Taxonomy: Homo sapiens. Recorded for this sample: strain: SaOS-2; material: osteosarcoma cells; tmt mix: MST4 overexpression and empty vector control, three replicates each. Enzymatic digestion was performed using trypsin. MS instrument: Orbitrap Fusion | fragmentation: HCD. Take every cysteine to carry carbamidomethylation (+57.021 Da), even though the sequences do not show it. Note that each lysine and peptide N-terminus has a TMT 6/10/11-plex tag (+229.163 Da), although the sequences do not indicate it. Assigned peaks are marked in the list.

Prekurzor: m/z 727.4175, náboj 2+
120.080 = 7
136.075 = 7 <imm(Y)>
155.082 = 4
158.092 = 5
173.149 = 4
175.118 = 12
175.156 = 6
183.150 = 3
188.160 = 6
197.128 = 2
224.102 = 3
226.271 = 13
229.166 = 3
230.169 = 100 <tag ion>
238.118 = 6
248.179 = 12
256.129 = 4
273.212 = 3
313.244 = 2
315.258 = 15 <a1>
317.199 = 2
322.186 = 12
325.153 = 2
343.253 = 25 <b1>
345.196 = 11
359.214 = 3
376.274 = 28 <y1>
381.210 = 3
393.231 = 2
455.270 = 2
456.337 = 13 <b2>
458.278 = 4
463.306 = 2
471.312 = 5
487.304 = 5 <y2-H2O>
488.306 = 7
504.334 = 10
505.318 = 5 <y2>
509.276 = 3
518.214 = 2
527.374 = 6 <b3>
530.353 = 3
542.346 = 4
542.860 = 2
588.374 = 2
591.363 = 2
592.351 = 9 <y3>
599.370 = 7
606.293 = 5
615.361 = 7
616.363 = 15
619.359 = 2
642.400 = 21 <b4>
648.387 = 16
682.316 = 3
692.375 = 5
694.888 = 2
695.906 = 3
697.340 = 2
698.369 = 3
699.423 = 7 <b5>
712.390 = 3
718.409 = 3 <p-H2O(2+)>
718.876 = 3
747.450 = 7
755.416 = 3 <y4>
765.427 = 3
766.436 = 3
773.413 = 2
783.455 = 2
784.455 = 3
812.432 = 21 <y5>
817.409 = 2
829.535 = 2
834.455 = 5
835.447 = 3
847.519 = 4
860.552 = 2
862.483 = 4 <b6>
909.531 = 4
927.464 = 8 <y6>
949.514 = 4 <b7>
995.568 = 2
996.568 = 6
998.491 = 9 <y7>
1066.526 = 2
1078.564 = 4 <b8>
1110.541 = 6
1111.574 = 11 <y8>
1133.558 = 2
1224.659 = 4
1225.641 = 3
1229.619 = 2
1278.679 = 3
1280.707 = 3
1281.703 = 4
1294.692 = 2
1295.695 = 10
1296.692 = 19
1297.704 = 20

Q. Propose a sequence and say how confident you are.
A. LLADGYSEK [99%]

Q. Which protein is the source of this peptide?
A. Dystonin (DST, Q03001), residues 3285 to 3293.